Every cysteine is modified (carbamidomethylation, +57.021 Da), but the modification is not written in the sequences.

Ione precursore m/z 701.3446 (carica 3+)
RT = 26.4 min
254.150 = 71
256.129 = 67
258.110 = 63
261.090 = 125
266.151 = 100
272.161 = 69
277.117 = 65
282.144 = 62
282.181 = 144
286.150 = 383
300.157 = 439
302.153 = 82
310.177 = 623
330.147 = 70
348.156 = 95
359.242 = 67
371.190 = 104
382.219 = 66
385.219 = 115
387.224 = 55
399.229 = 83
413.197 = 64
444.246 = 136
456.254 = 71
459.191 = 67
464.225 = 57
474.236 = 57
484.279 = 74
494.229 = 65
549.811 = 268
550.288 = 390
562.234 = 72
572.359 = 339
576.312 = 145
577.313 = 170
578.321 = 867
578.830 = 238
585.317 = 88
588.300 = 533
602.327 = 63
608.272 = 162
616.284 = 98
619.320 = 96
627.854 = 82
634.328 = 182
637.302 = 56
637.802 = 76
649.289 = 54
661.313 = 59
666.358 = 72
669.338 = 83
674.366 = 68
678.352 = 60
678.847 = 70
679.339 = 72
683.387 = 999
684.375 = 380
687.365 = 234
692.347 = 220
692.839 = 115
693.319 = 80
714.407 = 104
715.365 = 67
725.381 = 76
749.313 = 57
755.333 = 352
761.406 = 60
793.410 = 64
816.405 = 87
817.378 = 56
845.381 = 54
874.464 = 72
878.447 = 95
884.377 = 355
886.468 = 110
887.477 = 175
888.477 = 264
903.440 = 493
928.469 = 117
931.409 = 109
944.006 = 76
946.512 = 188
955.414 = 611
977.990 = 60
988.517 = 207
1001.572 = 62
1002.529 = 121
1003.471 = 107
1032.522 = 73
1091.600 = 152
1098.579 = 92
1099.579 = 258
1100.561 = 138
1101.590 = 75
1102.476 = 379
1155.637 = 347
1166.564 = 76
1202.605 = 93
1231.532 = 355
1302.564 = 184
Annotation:
y3 387.22
y4 444.25
y6 588.30
y7 687.37
y8 816.41
y9 903.44
y10 1002.53
y11 1099.58
y11(2+) 550.29
y13(2+) 634.33
b2 261.09
b5 562.23
b6 661.31
b10 1003.47
y2-H2O 272.16
y14-NH3(2+) 669.34
Best match: MEMGLVSSPAPVSEVGSGPE[+14.0157]K
Conf.: 70%
Runners-up: MEMGLVSSPAPVSEVGSGPEK[+14.0157] - 20%
Protein match: PspA/IM30 family protein (MXAN_5703, Q1D0I2); Location: 216-236; Organism: Myxococcus xanthus; Neutral mass: 2101.012 Da

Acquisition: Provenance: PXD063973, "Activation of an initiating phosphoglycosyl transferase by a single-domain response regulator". The sample material stems from Myxococcus xanthus DK 1622. Sample conditions: strain: DK1622 background; material: cells. Digest: trypsin. Instrument used: Orbitrap Exploris 480. Fragmentation used: HCD.